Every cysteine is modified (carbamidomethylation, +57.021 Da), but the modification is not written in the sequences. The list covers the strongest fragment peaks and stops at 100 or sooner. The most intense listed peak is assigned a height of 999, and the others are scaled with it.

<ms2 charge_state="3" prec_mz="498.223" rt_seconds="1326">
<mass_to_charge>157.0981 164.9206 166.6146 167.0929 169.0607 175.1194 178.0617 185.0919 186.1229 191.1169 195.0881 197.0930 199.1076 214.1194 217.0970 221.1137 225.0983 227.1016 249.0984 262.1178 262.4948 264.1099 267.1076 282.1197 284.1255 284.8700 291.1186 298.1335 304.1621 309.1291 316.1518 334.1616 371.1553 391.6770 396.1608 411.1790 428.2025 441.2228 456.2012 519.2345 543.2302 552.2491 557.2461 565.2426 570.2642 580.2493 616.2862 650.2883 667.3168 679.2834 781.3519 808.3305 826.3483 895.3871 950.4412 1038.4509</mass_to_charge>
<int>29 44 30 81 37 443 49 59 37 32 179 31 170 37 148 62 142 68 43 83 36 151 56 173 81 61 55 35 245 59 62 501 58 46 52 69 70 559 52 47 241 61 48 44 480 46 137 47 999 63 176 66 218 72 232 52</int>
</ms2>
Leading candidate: FNGHSPADPEHER, highly likely, 90%
Modifications: none
Chemical formula: C63H89N21O22
Share of listed intensity explained: 83%
Bonds covered: 9 of 12
Observed mass: 1491.647 Da
Marked peaks:
SP-CO internal	157.10
GH-CO internal	167.09
y1	175.12
SP internal	185.09
GH internal	195.09
PE-CO internal	199.11
y3++	221.11
HS internal	225.10
PE internal	227.10
EH-H2O internal	249.10
b2	262.12
GHS-H2O internal	264.11
EH internal	267.11
GHS internal	282.12
PAD internal	284.13
y2	304.16
NGH internal	309.13
y5++	334.16
SPAD internal	371.16
y6++	391.68
NGHS internal	396.16
a4	428.20
y3	441.22
b4	456.20
y9++	519.23
b5	543.23
y4-H2O	552.25
y4	570.26
y11++	616.29
y5-NH3	650.29
y5	667.32
b8-H2O	808.33
b8	826.35
y8	950.44

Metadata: The enzyme used for digestion was trypsin. Which instrument? Q Exactive.